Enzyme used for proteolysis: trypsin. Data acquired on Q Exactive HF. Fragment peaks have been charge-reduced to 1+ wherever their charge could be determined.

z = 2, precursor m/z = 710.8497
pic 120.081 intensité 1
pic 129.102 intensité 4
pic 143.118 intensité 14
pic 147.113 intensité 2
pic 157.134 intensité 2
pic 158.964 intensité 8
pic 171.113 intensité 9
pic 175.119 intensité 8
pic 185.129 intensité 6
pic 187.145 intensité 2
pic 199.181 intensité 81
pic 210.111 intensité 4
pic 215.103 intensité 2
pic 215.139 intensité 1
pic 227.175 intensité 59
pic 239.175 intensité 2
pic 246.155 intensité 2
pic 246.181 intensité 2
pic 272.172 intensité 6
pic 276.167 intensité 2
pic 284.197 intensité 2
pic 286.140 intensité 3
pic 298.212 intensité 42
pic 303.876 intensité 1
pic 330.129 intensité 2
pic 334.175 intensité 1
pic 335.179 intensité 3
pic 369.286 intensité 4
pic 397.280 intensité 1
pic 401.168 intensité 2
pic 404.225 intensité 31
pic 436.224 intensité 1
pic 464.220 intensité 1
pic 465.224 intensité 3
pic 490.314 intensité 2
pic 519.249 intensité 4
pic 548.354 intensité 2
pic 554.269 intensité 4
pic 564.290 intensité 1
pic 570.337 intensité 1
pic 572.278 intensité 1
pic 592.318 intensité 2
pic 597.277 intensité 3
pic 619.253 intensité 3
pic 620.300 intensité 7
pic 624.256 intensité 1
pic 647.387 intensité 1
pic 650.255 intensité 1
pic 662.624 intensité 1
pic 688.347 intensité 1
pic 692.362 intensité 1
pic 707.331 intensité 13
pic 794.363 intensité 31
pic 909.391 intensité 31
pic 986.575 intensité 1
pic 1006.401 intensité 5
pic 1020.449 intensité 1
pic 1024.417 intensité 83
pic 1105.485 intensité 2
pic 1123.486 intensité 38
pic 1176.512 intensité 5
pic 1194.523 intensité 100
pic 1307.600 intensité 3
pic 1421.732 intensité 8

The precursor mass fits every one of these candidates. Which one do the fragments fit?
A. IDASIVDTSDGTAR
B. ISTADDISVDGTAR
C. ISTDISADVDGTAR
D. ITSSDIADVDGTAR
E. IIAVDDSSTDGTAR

IIAVDDSSTDGTAR, option E. b and y ions with a match: 6 for A, 5 for B, 6 for C, 7 for D and 15 for E.

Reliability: 0.99
Peak identities: 143.118 -> internal-AV-CO | 157.134 -> internal-IA-CO | 171.113 -> internal-AV | 175.119 -> y1 | 185.129 -> internal-IA | 199.181 -> a2 | 215.103 -> internal-VD | 227.175 -> b2 | 246.155 -> y2 | 284.197 -> internal-IAV | 286.140 -> internal-AVD | 298.212 -> b3 | 330.129 -> internal-VDD | 369.286 -> a4 | 397.280 -> b4 | 401.168 -> internal-AVDD | 404.225 -> y4 | 519.249 -> y5 | 620.300 -> y6 | 707.331 -> y7 | 794.363 -> y8 | 909.391 -> y9 | 1006.401 -> y10-H2O | 1024.417 -> y10 | 1105.485 -> y11-H2O | 1123.486 -> y11 | 1176.512 -> y12-H2O | 1194.523 -> y12 | 1307.600 -> y13